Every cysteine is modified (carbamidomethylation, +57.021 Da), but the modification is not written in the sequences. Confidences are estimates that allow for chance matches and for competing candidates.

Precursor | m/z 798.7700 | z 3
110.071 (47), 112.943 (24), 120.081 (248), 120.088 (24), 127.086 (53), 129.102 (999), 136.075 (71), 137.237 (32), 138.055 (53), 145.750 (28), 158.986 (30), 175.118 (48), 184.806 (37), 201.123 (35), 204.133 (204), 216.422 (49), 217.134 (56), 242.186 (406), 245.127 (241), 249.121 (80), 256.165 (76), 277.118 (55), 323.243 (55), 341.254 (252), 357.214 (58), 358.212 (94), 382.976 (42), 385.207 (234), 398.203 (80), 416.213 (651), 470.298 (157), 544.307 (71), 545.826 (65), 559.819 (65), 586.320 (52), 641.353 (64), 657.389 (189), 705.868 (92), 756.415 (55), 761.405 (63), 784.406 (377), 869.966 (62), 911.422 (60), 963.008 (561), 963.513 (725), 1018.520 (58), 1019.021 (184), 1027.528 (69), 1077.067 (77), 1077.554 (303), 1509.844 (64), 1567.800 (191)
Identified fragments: 204.133 [y2], 416.213 [y4], 544.307 [y5], 657.389 [y6], 1567.800 [y14], 784.406 [y14++], 963.008 [y17++], 1027.528 [y18++], 1077.067 [y19++], 242.186 [b2], 341.254 [b3], 470.298 [b4], 559.819 [b10++], 641.353 [b11++], 705.868 [b12++], 129.102 [y1-H2O], 398.203 [y4-H2O], 1018.520 [y18-H2O++], 1019.021 [y18-NH3++], 323.243 [b3-H2O], 217.134 [PF-CO internal], 245.127 [PF internal], 357.214 [KVE internal], 358.212 [PFL internal], 110.071 [Imm-H], 120.081 [Imm-F], 136.075 [Imm-Y], 963.513 [y17++ 13C]
Rank 1: LKVEPFLPGHYEVLDLKPN[Deamidated]GK
How sure: near certain
Mods: deamidation on N19
Theoretical neutral mass: 2393.2995 Da
Precursor mass error: -4.7 ppm
Source protein: Asparagine synthetase [glutamine-hydrolyzing] (ASNS, P08243)
Neutral mass: 2393.288 Da
Residues the ladder does not order: L1-K2, P5-L7, P8-H10, V13-D15, P18-N19, G20-K21

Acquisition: Source organism: Homo sapiens. Frag. method: HCD.